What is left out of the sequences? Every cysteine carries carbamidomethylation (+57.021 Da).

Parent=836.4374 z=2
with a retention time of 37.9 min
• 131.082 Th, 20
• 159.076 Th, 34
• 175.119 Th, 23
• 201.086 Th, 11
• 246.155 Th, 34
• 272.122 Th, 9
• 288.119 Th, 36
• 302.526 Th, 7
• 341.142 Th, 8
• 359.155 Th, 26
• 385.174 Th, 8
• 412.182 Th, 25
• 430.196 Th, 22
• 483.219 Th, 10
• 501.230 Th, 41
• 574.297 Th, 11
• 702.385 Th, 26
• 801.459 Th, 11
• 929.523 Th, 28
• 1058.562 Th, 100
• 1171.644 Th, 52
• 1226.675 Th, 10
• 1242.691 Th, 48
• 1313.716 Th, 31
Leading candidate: SAEAAAIEQVKQAEAR
Probability: 99%
Chemical formula: C69H118N22O26
Calculated monoisotopic mass: 1670.8588 Da
Error: +0.9 ppm
Cleavages seen: 12 of 15
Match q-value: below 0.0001
Measured neutral mass: 1670.860 Da
Order taken from the database: S1-A2, Q12-E14
Peak annotations:
  175.119 y1
  246.155 y2
  574.297 y5
  702.385 y6
  801.459 y7
  929.523 y8
  1058.562 y9
  1171.644 y10
  1242.691 y11
  1313.716 y12
  159.076 b2
  288.119 b3
  359.155 b4
  430.196 b5
  501.230 b6
  341.142 b4-18
  412.182 b5-18
  483.219 b6-18
  131.082 a2
  201.086 internal-AE
  272.122 internal-AEA

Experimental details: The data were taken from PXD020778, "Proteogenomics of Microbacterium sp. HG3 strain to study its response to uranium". Source organism: Microbacterium sp. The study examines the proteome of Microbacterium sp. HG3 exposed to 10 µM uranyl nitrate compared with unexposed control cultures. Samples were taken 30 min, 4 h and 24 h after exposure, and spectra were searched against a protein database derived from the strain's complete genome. Experimental condition: strain: HG3. Protein cleavage by trypsin. Instrument for these spectra: Q Exactive HF.